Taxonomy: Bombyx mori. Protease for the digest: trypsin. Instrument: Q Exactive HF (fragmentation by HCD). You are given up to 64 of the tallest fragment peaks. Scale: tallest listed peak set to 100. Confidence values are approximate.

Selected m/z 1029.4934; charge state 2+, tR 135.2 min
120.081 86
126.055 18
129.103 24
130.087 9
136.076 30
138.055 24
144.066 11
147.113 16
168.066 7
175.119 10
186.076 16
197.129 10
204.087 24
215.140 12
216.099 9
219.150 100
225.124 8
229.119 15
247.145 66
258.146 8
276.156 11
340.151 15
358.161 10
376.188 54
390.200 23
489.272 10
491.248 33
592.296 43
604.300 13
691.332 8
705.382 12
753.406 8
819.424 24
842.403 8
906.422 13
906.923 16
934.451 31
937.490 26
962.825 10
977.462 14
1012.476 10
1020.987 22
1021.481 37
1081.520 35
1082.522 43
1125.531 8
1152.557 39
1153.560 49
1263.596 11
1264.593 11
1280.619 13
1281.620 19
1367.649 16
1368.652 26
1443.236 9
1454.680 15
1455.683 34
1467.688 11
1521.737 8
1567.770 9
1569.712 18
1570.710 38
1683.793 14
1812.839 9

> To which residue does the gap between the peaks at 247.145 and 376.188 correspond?
Observed difference: 129.043. Matching residue: glutamate (E). Residue mass: 129.043.

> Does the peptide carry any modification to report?
No, none to report.

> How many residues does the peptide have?
18 residues in total.

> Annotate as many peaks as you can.
y1 +K 147.113; y2 +E 276.156; y3 +N 390.200; y4 +T 491.248; y5 +T 592.296; y6 +L 705.382; y7 +N 819.424; y8 +D 934.451; y9 +F 1081.520; y10 +A 1152.557; y11 +Q 1280.619; y12 +S 1367.649; y13 +S 1454.680; y14 +D 1569.712; b2 +FV 247.145; b3 +E 376.188; b4 +L 489.272; b5 +D 604.300; b6 +S 691.332; b8 +SQ 906.422; b9 +A 977.462; y1-H2O 129.103; y1-NH3 130.087; y2-H2O 258.146; y11-NH3 1263.596; a2 219.150; precursor-NH3++ 1020.987; internal-LT-H2O 197.129; internal-LT 215.140; internal-SQ 216.099; internal-VE 229.119; internal-ELD-H2O 340.151; internal-ELD 358.161; immonium F 120.081; precursor-NH3++ isotope 1021.481; y9 isotope 1082.522; y10 isotope 1153.560; y11-NH3 isotope 1264.593; y11 isotope 1281.620; y12 isotope 1368.652

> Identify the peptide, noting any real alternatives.
#1 FVELDSSQAFDNLTTNEK | 0.99

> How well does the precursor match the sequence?
Referenced to the computed m/z of 1029.4867, the error is +6.5 ppm.

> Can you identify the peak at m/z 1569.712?
The peak at m/z 1569.712 comes from y14, that is, the last 14 residues (DSSQAFDNLTTNEK), charge 1+.